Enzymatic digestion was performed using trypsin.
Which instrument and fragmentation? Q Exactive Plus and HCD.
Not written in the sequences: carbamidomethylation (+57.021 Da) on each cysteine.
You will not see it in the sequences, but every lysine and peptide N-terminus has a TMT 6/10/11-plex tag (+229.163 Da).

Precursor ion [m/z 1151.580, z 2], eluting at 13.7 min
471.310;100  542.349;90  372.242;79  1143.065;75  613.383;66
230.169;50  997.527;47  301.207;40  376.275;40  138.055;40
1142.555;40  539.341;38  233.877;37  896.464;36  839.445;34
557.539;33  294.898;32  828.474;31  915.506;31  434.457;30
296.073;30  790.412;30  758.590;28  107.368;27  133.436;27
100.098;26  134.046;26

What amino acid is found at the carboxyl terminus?
K, lysine.

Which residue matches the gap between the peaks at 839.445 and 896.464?
The observed gap, 57.019, agrees with the residue mass of glycine (G), 57.021.

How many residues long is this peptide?
Its length is 20 residues.

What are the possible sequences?
  AAVAAQSSSSSETGGGGEYK: very high

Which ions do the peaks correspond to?
376.275  y1
539.341  y2
839.445  y6
896.464  y7
301.207  b1
372.242  b2
471.310  b3
542.349  b4
613.383  b5
828.474  b7
915.506  b8
1143.065  p-NH3^2+
230.169  tag ion

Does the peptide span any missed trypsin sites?
No site was missed.

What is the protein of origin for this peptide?
RNA-binding protein 15 (RBM15, A0A8V1ABA2), residues 122 to 141.

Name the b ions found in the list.
b1, b2, b3, b4, b5, b7 and b8.

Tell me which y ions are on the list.
y1, y2, y6 and y7.